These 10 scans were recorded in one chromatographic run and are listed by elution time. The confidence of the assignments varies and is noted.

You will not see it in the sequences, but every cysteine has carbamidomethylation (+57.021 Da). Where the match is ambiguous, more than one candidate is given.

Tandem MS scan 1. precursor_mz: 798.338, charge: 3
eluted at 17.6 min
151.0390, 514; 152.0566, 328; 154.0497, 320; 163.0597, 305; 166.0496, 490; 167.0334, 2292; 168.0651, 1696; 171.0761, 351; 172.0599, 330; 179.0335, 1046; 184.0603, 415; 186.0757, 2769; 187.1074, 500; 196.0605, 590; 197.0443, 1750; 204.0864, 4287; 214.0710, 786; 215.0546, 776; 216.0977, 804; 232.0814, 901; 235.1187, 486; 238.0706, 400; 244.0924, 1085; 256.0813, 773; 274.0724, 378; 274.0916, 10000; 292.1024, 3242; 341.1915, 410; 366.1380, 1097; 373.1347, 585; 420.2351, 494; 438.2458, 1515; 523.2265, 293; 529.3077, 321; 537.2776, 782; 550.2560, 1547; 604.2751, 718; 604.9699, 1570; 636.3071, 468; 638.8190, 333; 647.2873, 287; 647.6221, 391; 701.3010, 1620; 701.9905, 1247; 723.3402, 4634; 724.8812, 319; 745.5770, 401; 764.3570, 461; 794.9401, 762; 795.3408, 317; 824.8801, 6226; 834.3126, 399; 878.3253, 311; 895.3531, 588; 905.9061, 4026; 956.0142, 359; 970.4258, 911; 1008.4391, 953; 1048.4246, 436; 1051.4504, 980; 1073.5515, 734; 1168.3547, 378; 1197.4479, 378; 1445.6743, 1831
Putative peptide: NEEPSSNHIPHGK with O-linked sugar of composition HexNAc1Hex1NeuAc2 (+947.323 Da); the site is not settled (fairly high)
What each peak is: 168.0651 [ox HexNAc-2H2O], 186.0757 [ox HexNAc-H2O], 187.1074 [y2-NH3], 204.0864 [ox HexNAc], 216.0977 [a2], 235.1187 [int PH], 244.0924 [b2], 274.0916 [ox NeuAc-H2O], 292.1024 [ox NeuAc], 341.1915 [y3], 366.1380 [ox HexHexNAc], 373.1347 [b3], 420.2351 [y4-H2O], 438.2458 [y4], 523.2265 [int PSSNH], 537.2776 [y10 2+], 550.2560 [Y1 3+], 636.3071 [int PSSNHI], 723.3402 [Y0 2+], 824.8801 [Y1 2+], 878.3253 [b8-NH3], 895.3531 [b8], 1008.4391 [b9], 1073.5515 [y10], 1445.6743 [Y0]

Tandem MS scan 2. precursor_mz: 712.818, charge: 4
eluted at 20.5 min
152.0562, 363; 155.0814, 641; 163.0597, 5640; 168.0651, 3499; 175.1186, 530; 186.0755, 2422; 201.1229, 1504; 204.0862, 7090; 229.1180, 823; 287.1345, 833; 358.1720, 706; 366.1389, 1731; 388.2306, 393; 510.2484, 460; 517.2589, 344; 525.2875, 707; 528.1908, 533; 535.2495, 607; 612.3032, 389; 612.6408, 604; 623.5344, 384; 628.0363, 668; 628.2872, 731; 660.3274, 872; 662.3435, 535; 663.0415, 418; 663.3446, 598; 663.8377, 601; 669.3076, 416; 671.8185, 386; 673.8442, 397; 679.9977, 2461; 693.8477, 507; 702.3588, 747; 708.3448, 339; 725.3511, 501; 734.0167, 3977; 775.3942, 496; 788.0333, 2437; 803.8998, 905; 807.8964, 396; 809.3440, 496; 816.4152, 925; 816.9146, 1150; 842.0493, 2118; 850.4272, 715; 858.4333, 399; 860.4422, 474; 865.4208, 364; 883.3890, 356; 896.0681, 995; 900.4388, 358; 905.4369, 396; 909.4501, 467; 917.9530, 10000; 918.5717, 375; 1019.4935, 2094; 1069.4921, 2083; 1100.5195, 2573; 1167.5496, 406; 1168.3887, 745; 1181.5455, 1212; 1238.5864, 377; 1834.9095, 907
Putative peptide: DLGPTLAN[+1216.4229]STHHNVR (fairly high)
Elemental formula: C114H186N26O58; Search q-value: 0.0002
What each peak is: 155.0814 [int GP], 168.0651 [ox HexNAc-2H2O], 175.1186 [y1], 186.0755 [ox HexNAc-H2O], 201.1229 [a2], 204.0862 [ox HexNAc], 229.1180 [b2], 366.1389 [ox HexHexNAc], 388.2306 [y3], 510.2484 [Y2 4+], 525.2875 [y4], 528.1908 [ox Hex2HexNAc], 612.3032 [Y1 3+], 612.6408 [Y1 3+ 13C], 662.3435 [y5], 673.8442 [y12 2+], 679.9977 [Y2 3+], 693.8477 [y13-NH3 2+], 702.3588 [y13 2+], 734.0167 [Y3 3+], 788.0333 [Y4 3+], 816.4152 [Y0 2+], 816.9146 [Y0 2+ 13C], 842.0493 [Y5 3+], 850.4272 [y7], 917.9530 [Y1 2+], 1019.4935 [Y2 2+], 1100.5195 [Y3 2+], 1181.5455 [Y4 2+], 1834.9095 [Y1]

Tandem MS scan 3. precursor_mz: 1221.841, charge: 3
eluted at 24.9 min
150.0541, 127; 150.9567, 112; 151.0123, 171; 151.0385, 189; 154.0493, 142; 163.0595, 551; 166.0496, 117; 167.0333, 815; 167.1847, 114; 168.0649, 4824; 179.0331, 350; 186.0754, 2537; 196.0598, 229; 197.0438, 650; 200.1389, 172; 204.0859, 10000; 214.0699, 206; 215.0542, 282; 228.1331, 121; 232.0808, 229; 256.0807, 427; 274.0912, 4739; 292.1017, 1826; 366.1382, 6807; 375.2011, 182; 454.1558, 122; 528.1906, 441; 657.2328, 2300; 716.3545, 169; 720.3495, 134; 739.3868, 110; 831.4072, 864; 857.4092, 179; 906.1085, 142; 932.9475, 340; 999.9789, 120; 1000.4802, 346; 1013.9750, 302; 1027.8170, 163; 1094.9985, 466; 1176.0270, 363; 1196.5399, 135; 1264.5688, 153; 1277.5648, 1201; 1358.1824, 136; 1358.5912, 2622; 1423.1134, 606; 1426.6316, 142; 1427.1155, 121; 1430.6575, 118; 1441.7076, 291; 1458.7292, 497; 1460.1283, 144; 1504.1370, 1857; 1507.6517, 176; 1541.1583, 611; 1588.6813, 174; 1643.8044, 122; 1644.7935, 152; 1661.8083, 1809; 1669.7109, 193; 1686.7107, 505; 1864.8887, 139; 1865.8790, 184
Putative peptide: NLFLNHSENATAK plus an N-glycan near 2205 Da; its composition is open (fairly high)
What each peak is: 168.0649 [ox HexNAc-2H2O], 186.0754 [ox HexNAc-H2O], 200.1389 [a2], 204.0859 [ox HexNAc], 228.1331 [b2], 274.0912 [ox NeuAc-H2O], 292.1017 [ox NeuAc], 366.1382 [ox HexHexNAc], 375.2011 [b3], 528.1906 [ox Hex2HexNAc], 657.2328 [ox HexHexNAcNeuAc], 720.3495 [y7], 739.3868 [b6], 831.4072 [Y1 2+], 857.4092 [y8], 932.9475 [Y2 2+], 1013.9750 [Y3 2+], 1094.9985 [Y4 2+], 1176.0270 [Y5 2+], 1458.7292 [Y0], 1661.8083 [Y1], 1864.8887 [Y2], 1865.8790 [Y2 13C]

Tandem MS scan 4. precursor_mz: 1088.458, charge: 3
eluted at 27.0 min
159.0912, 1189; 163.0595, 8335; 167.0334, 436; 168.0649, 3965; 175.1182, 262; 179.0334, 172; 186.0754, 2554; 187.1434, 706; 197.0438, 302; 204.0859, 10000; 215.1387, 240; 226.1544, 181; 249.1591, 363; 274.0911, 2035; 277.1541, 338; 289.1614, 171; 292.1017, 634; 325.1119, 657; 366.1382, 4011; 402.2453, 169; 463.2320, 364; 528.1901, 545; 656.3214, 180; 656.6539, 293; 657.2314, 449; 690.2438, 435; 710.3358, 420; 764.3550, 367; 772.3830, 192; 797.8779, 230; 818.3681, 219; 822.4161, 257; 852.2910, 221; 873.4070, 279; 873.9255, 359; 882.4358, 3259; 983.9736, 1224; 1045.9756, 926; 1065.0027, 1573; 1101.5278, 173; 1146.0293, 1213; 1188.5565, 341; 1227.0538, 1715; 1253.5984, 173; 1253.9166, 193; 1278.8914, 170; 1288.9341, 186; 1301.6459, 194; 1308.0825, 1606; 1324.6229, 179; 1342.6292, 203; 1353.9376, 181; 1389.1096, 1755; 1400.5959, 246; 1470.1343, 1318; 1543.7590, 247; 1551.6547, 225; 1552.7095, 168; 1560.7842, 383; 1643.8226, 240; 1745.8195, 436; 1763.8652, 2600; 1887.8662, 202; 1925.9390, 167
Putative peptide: LYWISSGNHTINR with an N-glycan of about 1703 Da, composition not settled (fairly high)
What each peak is: 159.0912 [Imm-W], 168.0649 [ox HexNAc-2H2O], 175.1182 [y1], 186.0754 [ox HexNAc-H2O], 187.1434 [int TI-CO], 204.0859 [ox HexNAc], 215.1387 [int TI], 249.1591 [a2], 277.1541 [b2], 289.1614 [y2], 366.1382 [ox HexHexNAc], 402.2453 [y3], 463.2320 [b3], 528.1901 [ox Hex2HexNAc], 656.3214 [Y2 3+], 656.6539 [Y2 3+ 13C], 710.3358 [Y3 3+], 764.3550 [Y4 3+], 818.3681 [Y5 3+], 882.4358 [Y1 2+], 983.9736 [Y2 2+], 1065.0027 [Y3 2+], 1146.0293 [Y4 2+], 1227.0538 [Y5 2+], 1560.7842 [Y0], 1763.8652 [Y1]

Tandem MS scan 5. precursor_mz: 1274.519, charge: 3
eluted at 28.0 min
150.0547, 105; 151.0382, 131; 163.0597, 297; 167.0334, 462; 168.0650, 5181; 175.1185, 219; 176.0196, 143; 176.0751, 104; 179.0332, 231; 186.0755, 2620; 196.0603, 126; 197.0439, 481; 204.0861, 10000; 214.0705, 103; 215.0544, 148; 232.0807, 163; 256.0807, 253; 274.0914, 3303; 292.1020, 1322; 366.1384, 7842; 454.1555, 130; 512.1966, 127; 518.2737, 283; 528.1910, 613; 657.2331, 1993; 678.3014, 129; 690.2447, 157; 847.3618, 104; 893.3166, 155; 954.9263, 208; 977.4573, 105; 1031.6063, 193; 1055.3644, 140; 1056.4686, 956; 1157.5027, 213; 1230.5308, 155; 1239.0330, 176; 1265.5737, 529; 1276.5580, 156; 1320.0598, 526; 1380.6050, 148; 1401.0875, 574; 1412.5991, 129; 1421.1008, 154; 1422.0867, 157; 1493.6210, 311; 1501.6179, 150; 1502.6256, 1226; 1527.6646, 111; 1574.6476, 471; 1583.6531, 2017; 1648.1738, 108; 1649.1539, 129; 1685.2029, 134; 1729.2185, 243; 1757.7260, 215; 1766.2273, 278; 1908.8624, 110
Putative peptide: no confident match

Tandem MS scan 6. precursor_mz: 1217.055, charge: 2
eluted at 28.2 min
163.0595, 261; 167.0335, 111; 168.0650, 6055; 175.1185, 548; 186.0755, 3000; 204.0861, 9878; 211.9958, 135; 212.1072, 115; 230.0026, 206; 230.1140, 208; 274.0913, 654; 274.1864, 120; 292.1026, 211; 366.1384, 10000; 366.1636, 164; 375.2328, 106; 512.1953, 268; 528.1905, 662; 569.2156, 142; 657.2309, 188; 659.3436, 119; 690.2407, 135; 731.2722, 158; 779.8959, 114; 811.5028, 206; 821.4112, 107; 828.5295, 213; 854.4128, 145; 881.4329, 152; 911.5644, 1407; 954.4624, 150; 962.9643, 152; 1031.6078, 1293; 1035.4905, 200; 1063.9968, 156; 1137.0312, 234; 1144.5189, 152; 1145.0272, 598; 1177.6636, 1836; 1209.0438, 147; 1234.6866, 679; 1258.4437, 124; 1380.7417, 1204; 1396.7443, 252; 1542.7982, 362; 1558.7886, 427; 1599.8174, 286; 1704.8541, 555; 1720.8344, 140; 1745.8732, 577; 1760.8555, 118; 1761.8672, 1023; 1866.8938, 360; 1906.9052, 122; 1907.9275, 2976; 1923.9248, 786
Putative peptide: unidentified

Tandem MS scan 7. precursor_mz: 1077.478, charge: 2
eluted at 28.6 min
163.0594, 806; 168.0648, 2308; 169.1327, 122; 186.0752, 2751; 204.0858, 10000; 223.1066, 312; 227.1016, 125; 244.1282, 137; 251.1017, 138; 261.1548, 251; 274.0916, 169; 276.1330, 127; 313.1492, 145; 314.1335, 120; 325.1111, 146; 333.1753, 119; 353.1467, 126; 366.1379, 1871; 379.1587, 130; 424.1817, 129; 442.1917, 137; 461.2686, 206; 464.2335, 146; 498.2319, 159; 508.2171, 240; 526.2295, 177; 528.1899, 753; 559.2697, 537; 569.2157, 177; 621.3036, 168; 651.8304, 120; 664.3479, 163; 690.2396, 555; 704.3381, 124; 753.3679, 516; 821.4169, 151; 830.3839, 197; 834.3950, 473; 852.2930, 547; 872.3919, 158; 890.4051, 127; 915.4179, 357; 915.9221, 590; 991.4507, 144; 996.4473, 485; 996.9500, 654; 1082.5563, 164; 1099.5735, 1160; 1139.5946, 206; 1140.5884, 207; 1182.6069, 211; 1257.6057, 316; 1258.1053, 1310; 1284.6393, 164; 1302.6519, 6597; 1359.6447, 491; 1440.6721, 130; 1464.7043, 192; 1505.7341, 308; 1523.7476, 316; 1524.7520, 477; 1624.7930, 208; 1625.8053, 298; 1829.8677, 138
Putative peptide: SYAGFLTVN[+1054.3700]K (fairly high)
Elemental formula: C91H144N14O45; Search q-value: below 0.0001
What each peak is: 168.0648 [ox HexNAc-2H2O], 186.0752 [ox HexNAc-H2O], 204.0858 [ox HexNAc], 223.1066 [a2], 244.1282 [y2-NH3], 251.1017 [b2], 261.1548 [y2], 276.1330 [int AGF], 366.1379 [ox HexHexNAc], 379.1587 [b4], 461.2686 [y4], 498.2319 [a5], 508.2171 [b5-H2O], 526.2295 [b5], 528.1899 [ox Hex2HexNAc], 621.3036 [b6-H2O], 651.8304 [Y1 2+], 753.3679 [Y2 2+], 821.4169 [b8-H2O], 834.3950 [Y3 2+], 915.4179 [Y4 2+], 915.9221 [Y4 2+ 13C], 996.4473 [Y5 2+], 996.9500 [Y5 2+ 13C], 1099.5735 [Y0], 1302.6519 [Y1], 1505.7341 [Y2], 1829.8677 [Y4]

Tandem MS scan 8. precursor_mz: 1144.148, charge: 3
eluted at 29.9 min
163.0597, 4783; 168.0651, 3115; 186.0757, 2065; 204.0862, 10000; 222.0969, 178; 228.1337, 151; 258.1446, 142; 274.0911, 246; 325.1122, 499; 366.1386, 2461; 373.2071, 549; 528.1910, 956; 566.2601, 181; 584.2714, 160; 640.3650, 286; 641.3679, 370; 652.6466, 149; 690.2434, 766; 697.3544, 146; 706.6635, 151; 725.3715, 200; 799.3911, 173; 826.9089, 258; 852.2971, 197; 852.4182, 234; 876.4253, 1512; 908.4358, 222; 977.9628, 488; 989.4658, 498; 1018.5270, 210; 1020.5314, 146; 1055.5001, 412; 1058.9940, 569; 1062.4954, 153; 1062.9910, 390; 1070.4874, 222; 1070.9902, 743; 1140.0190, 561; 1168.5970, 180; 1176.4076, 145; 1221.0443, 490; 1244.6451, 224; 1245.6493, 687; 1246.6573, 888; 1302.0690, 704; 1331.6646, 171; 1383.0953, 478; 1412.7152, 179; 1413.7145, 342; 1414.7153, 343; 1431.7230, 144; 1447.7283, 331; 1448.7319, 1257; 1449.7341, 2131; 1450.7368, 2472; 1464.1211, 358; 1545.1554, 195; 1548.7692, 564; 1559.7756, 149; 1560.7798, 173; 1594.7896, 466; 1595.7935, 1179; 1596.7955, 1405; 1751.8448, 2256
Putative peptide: GISYYIGAQSNFTK with an N-glycan of about 1882 Da, composition not settled (fairly high)
What each peak is: 168.0651 [ox HexNAc-2H2O], 186.0757 [ox HexNAc-H2O], 204.0862 [ox HexNAc], 258.1446 [b3], 274.0911 [ox NeuAc-H2O], 366.1386 [ox HexHexNAc], 528.1910 [ox Hex2HexNAc], 566.2601 [b5-H2O], 584.2714 [b5], 697.3544 [b6], 852.4182 [y8], 876.4253 [Y1 2+], 977.9628 [Y2 2+], 1058.9940 [Y3 2+], 1140.0190 [Y4 2+], 1221.0443 [Y5 2+], 1548.7692 [Y0], 1751.8448 [Y1]

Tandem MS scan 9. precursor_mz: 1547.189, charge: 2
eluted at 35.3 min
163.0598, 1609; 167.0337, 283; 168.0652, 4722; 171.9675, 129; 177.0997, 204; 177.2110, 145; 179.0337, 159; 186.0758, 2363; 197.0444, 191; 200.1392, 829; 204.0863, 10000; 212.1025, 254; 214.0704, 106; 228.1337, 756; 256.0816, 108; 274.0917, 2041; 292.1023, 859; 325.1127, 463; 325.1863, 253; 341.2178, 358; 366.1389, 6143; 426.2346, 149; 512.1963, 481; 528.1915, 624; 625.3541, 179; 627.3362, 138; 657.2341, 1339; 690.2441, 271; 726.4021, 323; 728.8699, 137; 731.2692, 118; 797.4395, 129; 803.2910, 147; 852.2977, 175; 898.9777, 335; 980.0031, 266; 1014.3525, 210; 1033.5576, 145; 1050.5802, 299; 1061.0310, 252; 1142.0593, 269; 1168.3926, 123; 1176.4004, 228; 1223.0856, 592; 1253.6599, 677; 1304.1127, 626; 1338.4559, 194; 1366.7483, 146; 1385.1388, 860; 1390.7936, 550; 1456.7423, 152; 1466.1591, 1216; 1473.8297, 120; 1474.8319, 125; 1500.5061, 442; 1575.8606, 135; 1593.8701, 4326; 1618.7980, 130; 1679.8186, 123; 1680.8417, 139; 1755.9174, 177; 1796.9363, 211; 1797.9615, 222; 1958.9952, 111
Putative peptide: NILPNITTTYLK carrying about 1703 Da of N-glycan of unsettled composition (fairly high)
What each peak is: 168.0652 [ox HexNAc-2H2O], 186.0758 [ox HexNAc-H2O], 200.1392 [a2], 204.0863 [ox HexNAc], 212.1025 [int PN], 228.1337 [b2], 325.1863 [int LPN], 341.2178 [b3], 366.1389 [ox HexHexNAc], 426.2346 [int PNIT], 528.1915 [ox Hex2HexNAc], 625.3541 [y5], 726.4021 [y6], 797.4395 [Y1 2+], 898.9777 [Y2 2+], 980.0031 [Y3 2+], 1033.5576 [y9-NH3], 1050.5802 [y9], 1061.0310 [Y4 2+], 1142.0593 [Y5 2+], 1390.7936 [Y0], 1593.8701 [Y1], 1796.9363 [Y2], 1958.9952 [Y3]

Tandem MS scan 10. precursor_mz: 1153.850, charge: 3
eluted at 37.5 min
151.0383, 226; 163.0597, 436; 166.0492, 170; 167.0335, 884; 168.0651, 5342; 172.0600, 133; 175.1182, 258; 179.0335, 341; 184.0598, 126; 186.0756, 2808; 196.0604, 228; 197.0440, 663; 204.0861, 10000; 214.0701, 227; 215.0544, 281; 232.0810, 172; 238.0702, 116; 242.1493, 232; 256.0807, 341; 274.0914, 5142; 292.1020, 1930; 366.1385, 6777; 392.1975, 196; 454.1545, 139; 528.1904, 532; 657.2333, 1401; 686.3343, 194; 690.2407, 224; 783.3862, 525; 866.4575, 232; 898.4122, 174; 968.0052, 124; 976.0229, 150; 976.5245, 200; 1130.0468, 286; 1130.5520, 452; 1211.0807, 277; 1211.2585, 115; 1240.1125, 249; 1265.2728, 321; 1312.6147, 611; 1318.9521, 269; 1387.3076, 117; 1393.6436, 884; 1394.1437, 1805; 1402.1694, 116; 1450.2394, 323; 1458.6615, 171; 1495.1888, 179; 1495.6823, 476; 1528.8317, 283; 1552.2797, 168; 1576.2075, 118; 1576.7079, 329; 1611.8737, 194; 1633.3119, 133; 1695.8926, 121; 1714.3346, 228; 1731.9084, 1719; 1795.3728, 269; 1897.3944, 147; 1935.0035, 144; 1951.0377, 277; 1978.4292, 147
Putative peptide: unknown

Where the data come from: The sample was digested using trypsin. Which fragmentation method? HCD.